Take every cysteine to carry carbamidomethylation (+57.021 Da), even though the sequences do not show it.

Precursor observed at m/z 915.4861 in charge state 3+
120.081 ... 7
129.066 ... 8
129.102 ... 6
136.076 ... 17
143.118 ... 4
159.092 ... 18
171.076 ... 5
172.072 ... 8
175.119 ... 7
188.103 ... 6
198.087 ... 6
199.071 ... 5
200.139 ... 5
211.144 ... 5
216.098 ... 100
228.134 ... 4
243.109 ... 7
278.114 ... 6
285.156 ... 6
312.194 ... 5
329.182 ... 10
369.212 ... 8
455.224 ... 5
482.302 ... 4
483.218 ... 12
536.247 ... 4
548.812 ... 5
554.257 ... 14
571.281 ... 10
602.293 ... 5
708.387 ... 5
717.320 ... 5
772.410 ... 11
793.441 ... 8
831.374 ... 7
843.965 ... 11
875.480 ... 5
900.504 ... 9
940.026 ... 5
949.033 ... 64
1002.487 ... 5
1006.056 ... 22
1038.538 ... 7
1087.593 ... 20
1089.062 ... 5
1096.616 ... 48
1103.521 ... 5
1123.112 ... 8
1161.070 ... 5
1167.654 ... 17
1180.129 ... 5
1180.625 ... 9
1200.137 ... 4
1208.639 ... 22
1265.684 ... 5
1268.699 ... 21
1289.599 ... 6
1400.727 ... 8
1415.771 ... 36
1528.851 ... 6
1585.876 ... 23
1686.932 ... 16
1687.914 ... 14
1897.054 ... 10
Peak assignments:
y1: 175.119
y4: 602.293
y7: 900.504
y9: 1096.616
y9^2: 548.812
y10: 1167.654
y11: 1268.699
y12: 1415.771
y12^2: 708.387
y13: 1528.851
y14: 1585.876
y14^2: 793.441
y15: 1686.932
y15^2: 843.965
y17: 1897.054
y17^2: 949.033
y18^2: 1006.056
y19^2: 1087.593
y20^2: 1123.112
y21^2: 1180.129
y22^2: 1208.639
b2: 216.098
b3: 329.182
b6: 571.281
y17-H2O^2: 940.026
y22-NH3^2: 1200.137
b2-H2O: 198.087
b2-NH3: 199.071
b5-NH3: 483.218
b6-NH3: 554.257
b7-NH3: 717.320
a2: 188.103
GN internal: 172.072
NI-CO internal: 200.139
PL internal: 211.144
NI internal: 228.134
GNA internal: 243.109
YN internal: 278.114
NIG internal: 285.156
PLT internal: 312.194
PLTG internal: 369.212
imm F: 120.081
imm Y: 136.076
y21^2 isotope: 1180.625
Ranked matches:
  TNIGNAYNPLTGIFTAPVKGLYYTR, 0.99
Molecular formula: C127H194N32O36
Calculated mass: 2743.4334 Da
Precursor mass error: +1.1 ppm
Cleavages seen: 17 of 24
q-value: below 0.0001
From protein: C1q domain-containing protein (LOC127368403, A0A8C4E9R9)
Protein positions: 83-107
Precursor neutral mass: 2743.436 Da
Stretches of unproven order: T1-N2, P9-L10, P17-V18, K19-L21, Y22-T24

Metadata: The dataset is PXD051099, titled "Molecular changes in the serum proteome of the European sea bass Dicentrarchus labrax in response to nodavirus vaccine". The specimen is from Dicentrarchus labrax. enzyme=trypsin. Instrument = Orbitrap Exploris 480.